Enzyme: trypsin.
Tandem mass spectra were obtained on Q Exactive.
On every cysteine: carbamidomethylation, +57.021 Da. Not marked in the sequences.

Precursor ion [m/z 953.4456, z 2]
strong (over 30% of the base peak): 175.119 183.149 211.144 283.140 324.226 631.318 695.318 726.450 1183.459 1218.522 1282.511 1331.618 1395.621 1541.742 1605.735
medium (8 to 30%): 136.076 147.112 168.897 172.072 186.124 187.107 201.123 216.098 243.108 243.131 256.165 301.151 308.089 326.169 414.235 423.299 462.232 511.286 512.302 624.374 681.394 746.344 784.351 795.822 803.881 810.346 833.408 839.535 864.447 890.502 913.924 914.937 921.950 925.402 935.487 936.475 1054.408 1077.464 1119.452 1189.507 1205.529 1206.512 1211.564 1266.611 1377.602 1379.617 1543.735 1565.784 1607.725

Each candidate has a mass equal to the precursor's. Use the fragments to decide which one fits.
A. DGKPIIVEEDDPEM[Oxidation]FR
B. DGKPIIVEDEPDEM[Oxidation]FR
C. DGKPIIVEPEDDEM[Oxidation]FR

A

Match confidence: 99%
Peak labels: 175.119: y(1); 695.318: y(5); 810.346: y(6); 1054.408: y(8); 1183.459: y(9); 1282.511: y(10); 1395.621: y(11); 1605.735: y(13); 301.151: b(3); 511.286: b(5); 624.374: b(6); 1211.564: b(11); 631.318: y(5)-CH4SO; 1119.452: y(9)-CH4SO; 1218.522: y(10)-CH4SO; 1331.618: y(11)-CH4SO; 1377.602: y(11)-H2O; 746.344: y(12)-NH3(2+); 1541.742: y(13)-CH4SO; 283.140: b(3)-H2O; 784.351: b(14)-NH3(2+); 324.226: internal PII; 423.299: internal PIIV